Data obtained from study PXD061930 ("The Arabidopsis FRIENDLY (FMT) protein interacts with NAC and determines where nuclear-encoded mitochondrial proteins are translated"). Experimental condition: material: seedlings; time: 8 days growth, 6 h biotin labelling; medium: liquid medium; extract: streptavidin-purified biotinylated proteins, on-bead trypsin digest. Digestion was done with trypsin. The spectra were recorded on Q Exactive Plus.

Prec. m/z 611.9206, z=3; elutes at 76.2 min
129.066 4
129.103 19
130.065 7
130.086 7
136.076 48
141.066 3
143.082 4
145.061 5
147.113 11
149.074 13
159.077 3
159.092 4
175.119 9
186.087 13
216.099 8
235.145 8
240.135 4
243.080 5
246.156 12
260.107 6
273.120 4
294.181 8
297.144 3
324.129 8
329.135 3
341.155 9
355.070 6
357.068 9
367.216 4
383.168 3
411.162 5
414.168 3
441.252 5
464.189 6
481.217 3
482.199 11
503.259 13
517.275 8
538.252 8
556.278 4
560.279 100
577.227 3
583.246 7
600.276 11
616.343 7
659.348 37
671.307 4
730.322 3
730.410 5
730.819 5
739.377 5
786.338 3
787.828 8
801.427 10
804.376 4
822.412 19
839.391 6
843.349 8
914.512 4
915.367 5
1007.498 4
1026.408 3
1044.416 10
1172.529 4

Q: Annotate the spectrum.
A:
| m/z | ion |
|---|---|
| 147.113 | y(1) +K |
| 294.181 | y(2) +F |
| 441.252 | y(3) +F |
| 556.278 | y(4) +D |
| 671.307 | y(5) +D |
| 786.338 | y(6) +D |
| 915.367 | y(7) +E |
| 1044.416 | y(8) +E |
| 1172.529 | y(9) +K |
| 730.322 | y(12)++ +GTE |
| 787.828 | y(13)++ +D |
| 260.107 | b(2) +MQ |
| 129.103 | y(1)-H2O |
| 130.086 | y(1)-NH3 |
| 1026.408 | y(8)-H2O |
| 843.349 | y(14)-NH3++ |
| 243.080 | b(2)-NH3 |
| 730.819 | y(12)++ isotope |

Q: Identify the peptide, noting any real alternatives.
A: {"MQDGTEKEEDDDFFK": "high, 99%"}

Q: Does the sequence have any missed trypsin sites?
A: The missed-cleavage count is 1, with no cut after K7.

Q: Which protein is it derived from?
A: Calmodulin-binding transcription activator 3 (CAMTA3, Q8GSA7), residues 931 to 945 (not unique: other genes encoding it, 3).

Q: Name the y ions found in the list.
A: y1, y2, y3, y4, y5, y6, y7, y8, y9, y12 and y13.